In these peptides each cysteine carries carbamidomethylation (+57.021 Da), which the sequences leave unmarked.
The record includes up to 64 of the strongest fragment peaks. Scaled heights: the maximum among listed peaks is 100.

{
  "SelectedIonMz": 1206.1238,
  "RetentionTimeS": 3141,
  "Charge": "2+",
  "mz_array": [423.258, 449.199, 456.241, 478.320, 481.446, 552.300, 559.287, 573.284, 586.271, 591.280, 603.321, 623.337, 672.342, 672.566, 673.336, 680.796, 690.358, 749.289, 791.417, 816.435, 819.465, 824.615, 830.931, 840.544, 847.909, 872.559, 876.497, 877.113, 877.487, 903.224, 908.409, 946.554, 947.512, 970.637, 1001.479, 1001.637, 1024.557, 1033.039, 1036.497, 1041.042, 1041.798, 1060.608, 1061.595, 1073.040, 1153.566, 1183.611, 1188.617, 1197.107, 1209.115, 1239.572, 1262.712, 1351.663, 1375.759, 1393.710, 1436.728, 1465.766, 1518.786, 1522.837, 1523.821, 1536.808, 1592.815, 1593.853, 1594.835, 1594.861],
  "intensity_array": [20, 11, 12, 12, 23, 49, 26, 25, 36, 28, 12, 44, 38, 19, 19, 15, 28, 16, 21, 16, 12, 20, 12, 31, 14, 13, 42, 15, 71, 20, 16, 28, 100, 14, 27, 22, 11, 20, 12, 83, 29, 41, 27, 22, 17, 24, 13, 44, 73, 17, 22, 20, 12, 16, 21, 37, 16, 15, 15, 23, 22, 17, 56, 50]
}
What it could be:
#1 AGTTPYVQAFDSLLAGPVAEYLK: very high
Modified residues: none; Elemental formula: C112H171N25O34; Monoisotopic mass: 2410.2420 Da; Matched intensity: 38%; Backbone bonds with an ion: 13 of 22; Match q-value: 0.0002; Stretches of unproven order: A1-T4, P5-Y6, D11-L13, P17-V18, Y21-K23
Fragment annotation:
ion	m/z
y3	423.258
y4	552.300
y5	623.337
y7	819.465
y8	876.497
y9	947.512
y10	1060.608
y13	1375.759
y14	1522.837
y15	1593.853
y19^2	1041.042
b6	591.280
b7	690.358
b10	1036.497
b13	1351.663
b16	1592.815
b7-H2O	672.342
precursor-H2O^2	1197.107
internal PYVQA	559.287

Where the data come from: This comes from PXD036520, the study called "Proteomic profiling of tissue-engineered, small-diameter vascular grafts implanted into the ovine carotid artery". Sample source (organism): Ovis aries. Proteins were subjected to digestion with trypsin. The instrument in this experiment was timsTOF Pro.